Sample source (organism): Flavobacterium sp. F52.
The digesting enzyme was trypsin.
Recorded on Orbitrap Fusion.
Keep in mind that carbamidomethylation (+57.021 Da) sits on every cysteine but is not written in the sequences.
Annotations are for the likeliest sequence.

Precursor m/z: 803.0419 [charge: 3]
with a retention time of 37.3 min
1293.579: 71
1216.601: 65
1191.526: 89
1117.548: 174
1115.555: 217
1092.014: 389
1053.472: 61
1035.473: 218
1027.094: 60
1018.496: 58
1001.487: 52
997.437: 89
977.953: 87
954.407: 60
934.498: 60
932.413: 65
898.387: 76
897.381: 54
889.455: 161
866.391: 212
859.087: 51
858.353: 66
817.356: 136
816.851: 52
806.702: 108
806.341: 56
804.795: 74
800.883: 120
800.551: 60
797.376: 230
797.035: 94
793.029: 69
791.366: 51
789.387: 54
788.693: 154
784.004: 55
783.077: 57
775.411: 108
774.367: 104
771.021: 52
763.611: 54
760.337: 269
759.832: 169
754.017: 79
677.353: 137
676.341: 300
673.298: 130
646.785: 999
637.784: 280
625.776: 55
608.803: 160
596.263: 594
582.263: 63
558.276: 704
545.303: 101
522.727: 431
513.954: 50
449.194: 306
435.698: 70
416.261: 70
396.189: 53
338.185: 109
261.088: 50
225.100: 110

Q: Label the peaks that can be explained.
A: y3 +IQR (416.261); y4 +E (545.303); y5 +M (676.341); y6 +V (775.411); y7 +N (889.455); y8 +E (1018.496); y9 +P (1115.555); y9++ (558.276); y10 +T (1216.601); y10++ (608.803); y16++ (977.953); y17++ +D (1035.473); y18++ +I (1092.014); b2 +SH (225.100); b3 +I (338.185); b8 (897.381); b8++ (449.194); b9++ +F (522.727); b10 +F (1191.526); b10++ (596.263); b11++ +T (646.785); b13++ +PE (759.832); b14++ +N (816.851); b15++ +V (866.391); b11-H2O++ (637.784); p-H2O+++ (797.035); p-NH3+++ (797.376); int. ME (261.088); int. FFT (396.189); b13++ 13C (760.337)

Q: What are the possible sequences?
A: SHIDGSYHFFTPENVMEIQR
Match confidence: 99%

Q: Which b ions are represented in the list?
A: b2, b3, b8, b9, b10, b11, b13, b14 and b15.